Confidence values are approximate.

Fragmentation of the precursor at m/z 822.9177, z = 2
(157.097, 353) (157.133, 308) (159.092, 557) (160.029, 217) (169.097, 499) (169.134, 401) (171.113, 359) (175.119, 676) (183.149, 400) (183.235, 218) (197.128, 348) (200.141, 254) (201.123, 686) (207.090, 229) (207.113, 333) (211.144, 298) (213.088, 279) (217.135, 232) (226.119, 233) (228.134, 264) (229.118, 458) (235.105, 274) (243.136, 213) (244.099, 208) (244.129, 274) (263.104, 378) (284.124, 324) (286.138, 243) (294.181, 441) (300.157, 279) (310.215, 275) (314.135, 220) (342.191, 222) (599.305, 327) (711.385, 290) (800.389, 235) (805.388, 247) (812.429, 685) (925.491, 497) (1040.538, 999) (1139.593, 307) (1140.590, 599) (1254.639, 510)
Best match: VGSFDVDLTIEFFR 0.99
Theoretical neutral mass: 1643.8195 Da; Precursor error: +0.8 ppm; Matched intensity: 26%; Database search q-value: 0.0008; Source protein: Imidazoleglycerol-phosphate dehydratase (hisB, Q1LIA8); Protein's organism: Cupriavidus metallidurans; Precursor neutral mass: 1643.821 Da
Ion assignments: 1040.538: y8 | 812.429: y6 | 175.119: y1 | 1254.639: y10 | 157.097: b2 | 711.385: y5 | 244.129: b3 | 226.119: b3-18

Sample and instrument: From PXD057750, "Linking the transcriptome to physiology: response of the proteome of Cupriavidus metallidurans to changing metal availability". The sample under study is from Cupriavidus metallidurans CH34. The sample: medium: Tris-buffered mineral salt medium with sodium gluconate. Proteolytic enzyme: trypsin. MS instrument: Orbitrap Exploris 480 | fragmentation: HCD.